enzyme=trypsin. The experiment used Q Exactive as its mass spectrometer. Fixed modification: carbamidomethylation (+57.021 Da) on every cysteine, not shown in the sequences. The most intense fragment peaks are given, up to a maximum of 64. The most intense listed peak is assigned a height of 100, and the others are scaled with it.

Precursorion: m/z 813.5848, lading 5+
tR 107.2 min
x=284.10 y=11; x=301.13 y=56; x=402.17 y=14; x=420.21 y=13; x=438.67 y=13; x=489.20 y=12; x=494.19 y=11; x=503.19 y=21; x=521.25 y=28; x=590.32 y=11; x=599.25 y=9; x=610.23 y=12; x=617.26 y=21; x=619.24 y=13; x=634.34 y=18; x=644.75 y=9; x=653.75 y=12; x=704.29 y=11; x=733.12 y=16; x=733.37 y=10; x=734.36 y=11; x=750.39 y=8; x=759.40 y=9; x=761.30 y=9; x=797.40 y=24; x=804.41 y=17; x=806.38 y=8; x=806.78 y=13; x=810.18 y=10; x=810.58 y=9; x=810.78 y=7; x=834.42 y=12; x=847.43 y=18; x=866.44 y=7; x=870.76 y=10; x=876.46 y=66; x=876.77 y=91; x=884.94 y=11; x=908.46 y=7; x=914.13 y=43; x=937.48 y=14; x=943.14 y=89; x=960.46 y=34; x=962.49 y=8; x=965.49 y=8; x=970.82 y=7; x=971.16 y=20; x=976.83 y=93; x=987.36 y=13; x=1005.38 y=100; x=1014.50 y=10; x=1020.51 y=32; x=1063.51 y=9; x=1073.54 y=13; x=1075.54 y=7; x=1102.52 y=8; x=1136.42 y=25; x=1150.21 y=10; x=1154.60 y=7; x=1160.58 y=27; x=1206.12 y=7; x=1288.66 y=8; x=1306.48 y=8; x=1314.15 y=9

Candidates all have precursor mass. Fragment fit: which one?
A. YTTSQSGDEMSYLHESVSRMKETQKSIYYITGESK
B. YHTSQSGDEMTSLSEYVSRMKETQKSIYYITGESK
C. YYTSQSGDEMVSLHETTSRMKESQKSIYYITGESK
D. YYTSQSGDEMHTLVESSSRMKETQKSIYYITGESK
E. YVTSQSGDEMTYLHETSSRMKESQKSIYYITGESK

Answer: B
Counting the matched b and y ions gives 10 for A, 28 for B, 8 for C, 9 for D and 8 for E.

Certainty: 99%
Fragment matches: y4 420.21, y5 +T 521.25, y6 +I 634.34, y7 +Y 797.40, y8 +Y 960.46, y9 +I 1073.54, y10 +S 1160.58, y11 +K 1288.66, y13++ +TQ 759.40, y20++ 1206.12, y20+++ 804.41, y21+++ +E 847.43, y22++ +S 1314.15, y23+++ +L 914.13, y24+++ +S 943.14, y25+++ +T 976.83, y26+++ +M 1020.51, y27+++ +E 1063.51, b2 +YH 301.13, b3 +T 402.17, b4 +S 489.20, b5 +Q 617.26, b6 +S 704.29, b8++ +GD 438.67, b9 +E 1005.38, b9++ 503.19, b10 +M 1136.42, b11++ +T 619.24, y13-H2O++ 750.39, b5-H2O 599.25, b9-H2O 987.36, b9-H2O++ 494.19, b11-H2O++ 610.23, b12-H2O 1306.48, b12-H2O++ 653.75, p-NH3^5 810.18